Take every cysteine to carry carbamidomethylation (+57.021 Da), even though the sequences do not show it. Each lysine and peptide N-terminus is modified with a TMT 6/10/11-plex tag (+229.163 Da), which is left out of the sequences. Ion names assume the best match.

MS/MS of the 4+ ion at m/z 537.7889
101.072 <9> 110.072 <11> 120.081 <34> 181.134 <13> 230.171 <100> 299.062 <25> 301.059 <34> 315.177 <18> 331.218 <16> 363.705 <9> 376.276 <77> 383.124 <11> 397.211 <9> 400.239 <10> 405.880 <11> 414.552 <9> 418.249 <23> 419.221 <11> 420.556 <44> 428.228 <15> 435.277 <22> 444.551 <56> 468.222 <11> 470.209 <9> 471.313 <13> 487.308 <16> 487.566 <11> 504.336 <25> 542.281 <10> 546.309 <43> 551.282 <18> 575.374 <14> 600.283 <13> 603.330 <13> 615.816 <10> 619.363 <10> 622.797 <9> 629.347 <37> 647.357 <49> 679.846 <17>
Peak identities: 376.276 -> y1+ +K; 504.336 -> y2+ +Q; 575.374 -> y3+ +A; 428.228 -> y5++ +E(ca)L; 542.281 -> y7++ +LD; 615.816 -> y8++ +F; 331.218 -> b1+ +T; 418.249 -> b2+ +S; 546.309 -> b3+ +Q; 647.357 -> b4+ +T; 487.308 -> y2-NH3+; 419.221 -> y5-H2O++; 400.239 -> b2-H2O+; 629.347 -> b4-H2O+; 619.363 -> a4+; 101.072 -> imm Q; 120.081 -> imm F; 230.171 -> whole tag
ID: TSQTVATFLDELAQK plus a calcium ion in place of two protons (+37.947 Da), site not determined
Conf.: 90%
Taxon: Mus musculus; Measured neutral mass: 2147.126 Da

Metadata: The analysed material came from Mus musculus. Sample details: strain: C57BL/6 background; material: tibialis anterior muscle; health: mixed: healthy and Duchenne muscular dystrophy models; multiplexed genotypes: wild type, mdx, mdx52 (3 mice each); fraction: IEF fraction 45. Enzyme: trypsin. For these measurements the instrument was Q Exactive and fragmentation was done by HCD.